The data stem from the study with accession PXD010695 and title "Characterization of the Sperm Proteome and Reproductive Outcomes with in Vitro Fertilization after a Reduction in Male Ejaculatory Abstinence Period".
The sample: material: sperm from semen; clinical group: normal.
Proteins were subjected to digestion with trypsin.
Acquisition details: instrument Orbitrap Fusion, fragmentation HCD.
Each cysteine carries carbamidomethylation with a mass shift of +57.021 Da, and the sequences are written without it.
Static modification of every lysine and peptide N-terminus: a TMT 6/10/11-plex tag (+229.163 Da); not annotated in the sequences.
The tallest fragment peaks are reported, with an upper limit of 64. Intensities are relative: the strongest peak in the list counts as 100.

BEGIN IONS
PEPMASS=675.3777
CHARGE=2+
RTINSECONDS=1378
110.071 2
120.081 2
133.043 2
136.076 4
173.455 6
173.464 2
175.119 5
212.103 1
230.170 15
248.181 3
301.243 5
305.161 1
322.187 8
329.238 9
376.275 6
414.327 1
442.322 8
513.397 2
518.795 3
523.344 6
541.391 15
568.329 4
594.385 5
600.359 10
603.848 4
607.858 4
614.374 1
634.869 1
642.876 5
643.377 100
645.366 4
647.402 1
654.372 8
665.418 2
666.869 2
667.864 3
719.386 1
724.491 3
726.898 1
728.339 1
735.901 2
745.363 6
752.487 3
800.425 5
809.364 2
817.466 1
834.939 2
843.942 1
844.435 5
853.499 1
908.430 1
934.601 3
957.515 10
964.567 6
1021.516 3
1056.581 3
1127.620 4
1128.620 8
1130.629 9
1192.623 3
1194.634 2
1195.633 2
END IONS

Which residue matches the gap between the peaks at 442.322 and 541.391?
The peaks are 99.069 apart, matching valine (V) with residue mass 99.068.

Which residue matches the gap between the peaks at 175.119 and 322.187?
For a gap of 147.068, the match is phenylalanine (F), with residue mass 147.068.

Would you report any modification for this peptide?
Yes, the peptide is modified: oxidation on M6.

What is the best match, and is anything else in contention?
VIVPNM[+15.9949]EFR (confidence 0.99)

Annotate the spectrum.
parent-CH4SO++ = 643.377, intact tag = 230.170, b3 = 541.391, y8-CH4SO = 957.515, b1 = 329.238, y2 = 322.187, b2 = 442.322, y6-CH4SO = 745.363, b7-CH4SO = 964.567, a1 = 301.243, y1 = 175.119, y7-CH4SO = 844.435, y8 = 1021.516, b5 = 752.487, a5 = 724.491, Imm-F = 120.081, y6 = 809.364, a3 = 513.397, parent-NH3++ = 666.869, y2-NH3 = 305.161, y7 = 908.430, a2 = 414.327

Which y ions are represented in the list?
y1, y2, y6, y7 and y8.

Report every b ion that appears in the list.
b1, b2, b3 and b5.